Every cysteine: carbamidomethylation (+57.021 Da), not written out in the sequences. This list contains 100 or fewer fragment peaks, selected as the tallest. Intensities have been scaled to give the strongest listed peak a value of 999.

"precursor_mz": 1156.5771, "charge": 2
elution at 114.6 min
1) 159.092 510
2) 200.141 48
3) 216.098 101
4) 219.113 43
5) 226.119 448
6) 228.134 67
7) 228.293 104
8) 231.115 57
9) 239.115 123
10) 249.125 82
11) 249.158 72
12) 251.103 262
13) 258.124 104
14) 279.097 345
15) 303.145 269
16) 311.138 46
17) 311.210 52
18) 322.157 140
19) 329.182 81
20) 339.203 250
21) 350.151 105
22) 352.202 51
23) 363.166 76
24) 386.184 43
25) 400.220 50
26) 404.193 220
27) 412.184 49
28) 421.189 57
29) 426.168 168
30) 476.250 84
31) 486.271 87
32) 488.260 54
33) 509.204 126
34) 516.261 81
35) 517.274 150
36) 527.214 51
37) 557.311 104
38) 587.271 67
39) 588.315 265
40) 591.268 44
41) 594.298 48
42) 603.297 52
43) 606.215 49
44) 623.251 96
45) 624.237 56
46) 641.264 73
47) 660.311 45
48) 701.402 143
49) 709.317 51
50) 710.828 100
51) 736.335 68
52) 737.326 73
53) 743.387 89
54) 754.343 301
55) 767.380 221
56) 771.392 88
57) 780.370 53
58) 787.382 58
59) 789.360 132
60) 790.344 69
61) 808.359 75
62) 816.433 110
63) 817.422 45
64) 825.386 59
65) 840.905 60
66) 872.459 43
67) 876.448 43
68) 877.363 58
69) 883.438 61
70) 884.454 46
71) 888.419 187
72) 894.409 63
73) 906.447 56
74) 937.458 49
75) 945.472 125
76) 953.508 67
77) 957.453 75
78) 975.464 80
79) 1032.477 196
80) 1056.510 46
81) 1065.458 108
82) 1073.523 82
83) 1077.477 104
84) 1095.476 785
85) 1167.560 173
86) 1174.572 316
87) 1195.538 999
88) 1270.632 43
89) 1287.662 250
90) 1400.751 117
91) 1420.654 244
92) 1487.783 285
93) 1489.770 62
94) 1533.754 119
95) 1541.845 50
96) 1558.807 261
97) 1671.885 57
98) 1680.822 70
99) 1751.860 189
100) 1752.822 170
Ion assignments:
- 303.145: y2 +HF
- 404.193: y3 +T
- 517.274: y4 +L
- 588.315: y5 +A
- 701.402: y6 +I
- 816.433: y7 +D
- 945.472: y8 +E
- 1073.523: y9 +Q
- 1174.572: y10 +T
- 1287.662: y11 +L
- 1400.751: y12 +L
- 1487.783: y13 +S
- 1558.807: y14 +A
- 1671.885: y15 +L
- 279.097: b2 +DY
- 426.168: b3 +F
- 527.214: b4 +T
- 641.264: b5 +N
- 754.343: b6 +L
- 825.386: b7 +A
- 386.184: y3-H2O
- 1056.510: y9-NH3
- 1270.632: y11-NH3
- 771.392: y14-NH3^2+
- 884.454: y16-H2O^2+
- 509.204: b4-H2O
- 623.251: b5-H2O
- 624.237: b5-NH3
- 736.335: b6-H2O
- 737.326: b6-NH3
- 808.359: b7-NH3
- 894.409: b8-H2O
- 251.103: a2
- 329.182: int. TNL
- 363.166: int. FTN
- 400.220: int. TNLA
- 476.250: int. FTNL
Likeliest peptide: DYFTNLASLLTQEDIALTHF (0.99)
Mods: none | Molecular formula: C106H158N24O34 | Theoretical neutral mass: 2311.1372 Da | Mass error: +1.0 ppm | Bonds covered: 17 of 19 | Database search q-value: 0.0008 | Neutral mass: 2311.140 Da

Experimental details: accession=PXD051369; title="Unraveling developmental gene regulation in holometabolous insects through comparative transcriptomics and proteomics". Taxon: Bombyx mori. The sample: material: whole animal; time: egg, freshly laid (white); stage: egg. The digestion used trypsin. Tandem mass spectra were obtained on Orbitrap Exploris 480 by means of HCD fragmentation.